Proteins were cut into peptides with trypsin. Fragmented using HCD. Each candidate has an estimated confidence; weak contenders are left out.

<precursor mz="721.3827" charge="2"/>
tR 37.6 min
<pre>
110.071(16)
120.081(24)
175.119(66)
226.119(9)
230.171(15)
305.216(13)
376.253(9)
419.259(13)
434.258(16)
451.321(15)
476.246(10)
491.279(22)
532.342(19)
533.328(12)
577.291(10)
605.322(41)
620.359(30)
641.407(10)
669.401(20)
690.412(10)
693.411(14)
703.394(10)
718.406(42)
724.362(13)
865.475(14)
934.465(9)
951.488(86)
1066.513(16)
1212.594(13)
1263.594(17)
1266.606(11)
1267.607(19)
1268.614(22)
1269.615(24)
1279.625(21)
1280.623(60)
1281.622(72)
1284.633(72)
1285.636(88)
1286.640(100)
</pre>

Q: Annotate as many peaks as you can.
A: {"175.119": "y1 +R", "476.246": "y4 +ATE", "577.291": "y5 +T", "724.362": "y6 +F", "951.488": "y8 +NI", "1066.513": "y9 +D", "376.253": "b1 +[TMTpro]-A", "491.279": "b2 +D", "605.322": "b3 +N", "718.406": "b4 +I", "865.475": "b5 +F", "934.465": "y8-NH3", "690.412": "a4", "120.081": "imm(F)", "305.216": "intact tag"}

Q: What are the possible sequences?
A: [TMTpro]-ADNIFTATER
Certainty: confident, 99%